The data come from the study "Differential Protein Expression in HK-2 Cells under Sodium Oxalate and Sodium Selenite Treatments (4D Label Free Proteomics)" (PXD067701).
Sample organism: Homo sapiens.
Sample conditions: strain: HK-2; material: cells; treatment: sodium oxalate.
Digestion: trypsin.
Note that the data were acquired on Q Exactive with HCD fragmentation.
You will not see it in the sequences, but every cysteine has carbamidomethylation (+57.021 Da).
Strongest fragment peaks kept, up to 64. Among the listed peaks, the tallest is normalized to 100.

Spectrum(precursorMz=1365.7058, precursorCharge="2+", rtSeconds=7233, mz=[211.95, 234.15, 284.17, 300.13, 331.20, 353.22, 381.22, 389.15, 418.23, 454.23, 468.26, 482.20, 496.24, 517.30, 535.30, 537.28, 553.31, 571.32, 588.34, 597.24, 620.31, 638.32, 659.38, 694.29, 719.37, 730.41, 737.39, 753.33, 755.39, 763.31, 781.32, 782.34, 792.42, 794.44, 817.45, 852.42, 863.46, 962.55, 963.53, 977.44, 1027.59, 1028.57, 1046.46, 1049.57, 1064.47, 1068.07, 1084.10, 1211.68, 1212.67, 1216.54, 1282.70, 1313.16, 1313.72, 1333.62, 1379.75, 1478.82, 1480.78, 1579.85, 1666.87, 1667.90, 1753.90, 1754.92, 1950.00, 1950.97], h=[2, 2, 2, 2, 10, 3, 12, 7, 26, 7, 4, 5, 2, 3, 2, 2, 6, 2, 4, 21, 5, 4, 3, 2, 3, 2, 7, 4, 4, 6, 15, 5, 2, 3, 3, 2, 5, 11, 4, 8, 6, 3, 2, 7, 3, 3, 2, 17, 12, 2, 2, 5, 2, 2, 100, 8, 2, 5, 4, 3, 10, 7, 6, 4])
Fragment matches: y2+ = 234.15 | y3+ = 331.20 | internal PSPV = 381.22 | internal SWD = 389.15 | y4+ = 418.23 | b4+ = 482.20 | y5+ = 517.30 | internal PSPLSA = 553.31 | y6-NH3+ = 571.32 | y6+ = 588.34 | b5+ = 597.24 | y7+ = 659.38 | b6+ = 694.29 | y8+ = 730.41 | b7-H2O+ = 763.31 | b7+ = 781.32 | y9+ = 817.45 | b9+ = 977.44 | y11+ = 1027.59 | b10-H2O+ = 1046.46 | b10+ = 1064.47 | y13+ = 1211.68 | y14+ = 1282.70 | b13-H2O+ = 1333.62 | y15+ = 1379.75 | y16+ = 1478.82 | y17+ = 1579.85
Sequence: [-17.0265]-QPSWDPSPVSSTVPAPSPLSAAAVSPSK
Match confidence: 0.99
Modifications: cyclisation to pyroglutamate on the N-terminus; Monoisotopic mass: 2729.3548 Da; Precursor error: +15.5 ppm; Matched intensity: 64%; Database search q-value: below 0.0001; Species: Homo sapiens